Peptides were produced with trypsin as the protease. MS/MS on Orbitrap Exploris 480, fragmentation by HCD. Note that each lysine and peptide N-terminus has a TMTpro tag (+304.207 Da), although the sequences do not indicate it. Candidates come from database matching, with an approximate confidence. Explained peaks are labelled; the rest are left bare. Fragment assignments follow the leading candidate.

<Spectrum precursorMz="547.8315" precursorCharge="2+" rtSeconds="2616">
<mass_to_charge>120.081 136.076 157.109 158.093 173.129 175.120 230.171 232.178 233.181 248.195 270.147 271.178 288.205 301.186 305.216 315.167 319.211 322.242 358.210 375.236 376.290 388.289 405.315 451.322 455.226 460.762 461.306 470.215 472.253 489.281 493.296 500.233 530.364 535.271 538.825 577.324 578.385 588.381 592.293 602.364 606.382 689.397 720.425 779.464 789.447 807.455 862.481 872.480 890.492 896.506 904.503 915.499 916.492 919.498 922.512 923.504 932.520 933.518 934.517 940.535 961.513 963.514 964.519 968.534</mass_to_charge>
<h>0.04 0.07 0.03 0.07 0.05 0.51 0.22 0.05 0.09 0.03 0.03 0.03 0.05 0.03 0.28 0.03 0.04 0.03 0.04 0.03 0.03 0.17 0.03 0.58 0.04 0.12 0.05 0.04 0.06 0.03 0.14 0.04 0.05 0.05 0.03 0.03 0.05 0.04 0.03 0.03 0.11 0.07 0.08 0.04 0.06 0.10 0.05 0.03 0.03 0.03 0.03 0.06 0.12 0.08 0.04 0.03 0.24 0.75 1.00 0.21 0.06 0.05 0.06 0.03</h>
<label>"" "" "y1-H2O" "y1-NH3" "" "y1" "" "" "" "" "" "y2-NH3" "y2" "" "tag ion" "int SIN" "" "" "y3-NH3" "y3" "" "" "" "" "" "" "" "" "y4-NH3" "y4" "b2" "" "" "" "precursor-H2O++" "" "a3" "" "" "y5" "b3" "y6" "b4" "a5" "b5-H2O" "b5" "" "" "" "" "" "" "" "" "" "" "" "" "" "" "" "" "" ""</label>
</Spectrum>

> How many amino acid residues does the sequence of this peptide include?
Number of residues: 7.

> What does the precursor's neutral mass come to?
Taking the proton mass 1.00728 off the m/z and then multiplying by 2 gives 1093.648 Da.

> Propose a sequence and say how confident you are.
TSINSLR [99%]

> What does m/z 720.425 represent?
m/z 720.425 = b4; the first 4 residues (TSIN), charge 1+.

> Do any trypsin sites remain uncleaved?
There are none.

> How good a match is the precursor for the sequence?
The error is +6.2 ppm relative to the theoretical m/z of 547.8281.

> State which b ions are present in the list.
b2, b3, b4 and b5.